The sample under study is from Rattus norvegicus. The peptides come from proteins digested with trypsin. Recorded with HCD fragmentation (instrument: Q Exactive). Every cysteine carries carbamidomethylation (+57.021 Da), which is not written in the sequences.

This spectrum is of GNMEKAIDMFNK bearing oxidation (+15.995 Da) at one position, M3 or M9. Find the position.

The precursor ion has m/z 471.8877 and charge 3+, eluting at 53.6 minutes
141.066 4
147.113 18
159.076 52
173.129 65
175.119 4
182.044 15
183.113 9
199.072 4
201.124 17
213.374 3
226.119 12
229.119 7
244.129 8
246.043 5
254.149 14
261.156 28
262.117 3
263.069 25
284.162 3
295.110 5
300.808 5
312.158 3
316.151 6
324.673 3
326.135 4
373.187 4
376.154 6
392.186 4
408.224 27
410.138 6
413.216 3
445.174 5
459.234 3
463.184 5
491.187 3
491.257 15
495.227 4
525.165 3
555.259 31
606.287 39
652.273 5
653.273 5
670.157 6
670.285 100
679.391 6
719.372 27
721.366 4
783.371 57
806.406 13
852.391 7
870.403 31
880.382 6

Result: site M9, GNMEKAIDM[Oxidation]FNK. It is M9, and not M3, that fits y4 at 555.259, y5 at 670.285 and y6 at 783.371.

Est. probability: 99%
Annotation: 670.29 y5 | 783.37 y6 | 606.29 y5-64 | 555.26 y4 | 261.16 y2 | 719.37 y6-64 | 408.22 y3 | 147.11 y1 | 491.26 y4-64 | 244.13 y2-17 | 376.15 int IDM[Oxidation] | 410.14 int DM[Oxidation]F | 652.27 y5-18 | 392.19 y6^2+